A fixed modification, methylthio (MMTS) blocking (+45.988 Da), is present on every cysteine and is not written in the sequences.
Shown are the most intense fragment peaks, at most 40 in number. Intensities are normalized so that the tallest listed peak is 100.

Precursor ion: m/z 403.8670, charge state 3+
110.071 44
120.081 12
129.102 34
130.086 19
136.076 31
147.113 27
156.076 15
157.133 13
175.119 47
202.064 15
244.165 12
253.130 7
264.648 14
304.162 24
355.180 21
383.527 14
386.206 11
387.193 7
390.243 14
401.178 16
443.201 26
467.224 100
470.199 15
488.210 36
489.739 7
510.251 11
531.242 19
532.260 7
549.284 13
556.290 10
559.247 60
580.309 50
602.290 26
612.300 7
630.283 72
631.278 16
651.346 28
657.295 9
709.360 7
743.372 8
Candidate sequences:
- REDSAALYER, probability 99%
Mods: none | Chemical formula: C50H80N16O19 | Theoretical neutral mass: 1208.5786 Da | Precursor mass error: +0.5 ppm | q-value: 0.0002 | Order not shown by the fragments: R1-D3
Peak labels:
110.071 44 unknown
120.081 12 unknown
129.102 34 unknown
130.086 19 unknown
136.076 31 imm Y
147.113 27 unknown
156.076 15 unknown
157.133 13 unknown
175.119 47 y1
202.064 15 unknown
244.165 12 unknown
253.130 7 unknown
264.648 14 unknown
304.162 24 y2
355.180 21 unknown
383.527 14 unknown
386.206 11 unknown
387.193 7 unknown
390.243 14 unknown
401.178 16 b3
443.201 26 unknown
467.224 100 y3
470.199 15 b4-H2O
488.210 36 b4
489.739 7 unknown
510.251 11 unknown
531.242 19 unknown
532.260 7 unknown
549.284 13 unknown
556.290 10 unknown
559.247 60 b5
580.309 50 y4
602.290 26 a6
612.300 7 unknown
630.283 72 b6
631.278 16 unknown
651.346 28 y5
657.295 9 unknown
709.360 7 unknown
743.372 8 b7

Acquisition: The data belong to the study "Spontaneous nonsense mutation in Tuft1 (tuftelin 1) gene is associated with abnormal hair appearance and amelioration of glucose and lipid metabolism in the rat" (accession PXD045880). The material is from Rattus norvegicus. Liver powder solubilised in 1% SDS, reduced with TCEP, alkylated with MMTS, SP4 cleanup, Lys-C/trypsin digestion, C18 desalting; 50 cm C18 nanoLC, 120 min gradient, Orbitrap Exploris 480 DDA with FAIMS (-40/-60 V). Sample details: strain: BXH6 recombinant inbred; material: liver; genotype: Tuft1 nonsense mutant. The sample was digested using trypsin. Instrument and fragmentation method: Orbitrap Exploris 480, HCD.